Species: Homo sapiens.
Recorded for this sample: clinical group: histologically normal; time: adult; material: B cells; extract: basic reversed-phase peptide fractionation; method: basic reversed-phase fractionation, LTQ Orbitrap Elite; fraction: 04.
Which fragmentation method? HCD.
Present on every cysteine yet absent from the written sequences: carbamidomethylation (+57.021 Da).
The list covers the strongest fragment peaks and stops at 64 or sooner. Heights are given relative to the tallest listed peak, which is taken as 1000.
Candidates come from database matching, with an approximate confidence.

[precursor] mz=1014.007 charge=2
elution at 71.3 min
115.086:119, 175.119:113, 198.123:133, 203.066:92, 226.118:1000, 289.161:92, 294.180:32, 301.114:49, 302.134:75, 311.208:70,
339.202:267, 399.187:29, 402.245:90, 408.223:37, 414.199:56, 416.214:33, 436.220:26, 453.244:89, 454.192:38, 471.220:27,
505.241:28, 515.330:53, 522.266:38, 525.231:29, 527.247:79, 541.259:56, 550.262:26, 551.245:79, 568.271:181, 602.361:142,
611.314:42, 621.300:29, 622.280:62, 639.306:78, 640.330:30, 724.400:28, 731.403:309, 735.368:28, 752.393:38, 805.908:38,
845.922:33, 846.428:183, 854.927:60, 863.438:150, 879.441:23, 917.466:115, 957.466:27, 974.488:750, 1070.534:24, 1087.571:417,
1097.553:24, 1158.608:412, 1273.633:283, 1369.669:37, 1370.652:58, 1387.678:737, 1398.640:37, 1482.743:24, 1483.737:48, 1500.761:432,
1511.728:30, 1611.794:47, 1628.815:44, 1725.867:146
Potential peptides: {"SDVPQINDALGADESLLNR": "almost certain, 99%"}
Chemical formula: C84H139N25O33
Theoretical neutral mass: 2025.9967 Da
Share of listed intensity explained: 87%
Bonds covered: 17 of 18
Protein: Serine/threonine-protein phosphatase 6 regulatory subunit 1 (PPP6R1, Q9UPN7)
Position in protein: 87-105
Species: Homo sapiens
Interpreted peaks:
m/z 175.12: y1
m/z 289.16: y2
m/z 402.25: y3
m/z 515.33: y4
m/z 602.36: y5
m/z 731.40: y6
m/z 846.43: y7
m/z 917.47: y8
m/z 974.49: y9
m/z 1087.57: y10
m/z 1158.61: y11
m/z 1273.63: y12
m/z 1387.68: y13
m/z 1500.76: y14
m/z 1628.82: y15
m/z 1725.87: y16
m/z 863.44: y16^2
m/z 203.07: b2
m/z 302.13: b3
m/z 399.19: b4
m/z 527.25: b5
m/z 640.33: b6
m/z 957.47: y9-NH3
m/z 1369.67: y13-H2O
m/z 1370.65: y13-NH3
m/z 1482.74: y14-H2O
m/z 1483.74: y14-NH3
m/z 1611.79: y15-NH3
m/z 805.91: y15-H2O^2
m/z 854.93: y16-NH3^2
m/z 198.12: internal PQ-CO
m/z 226.12: internal PQ
m/z 301.11: internal NDA
m/z 339.20: internal PQI
m/z 414.20: internal INDA
m/z 453.24: internal PQIN
m/z 471.22: internal QIND
m/z 568.27: internal PQIND
m/z 639.31: internal PQINDA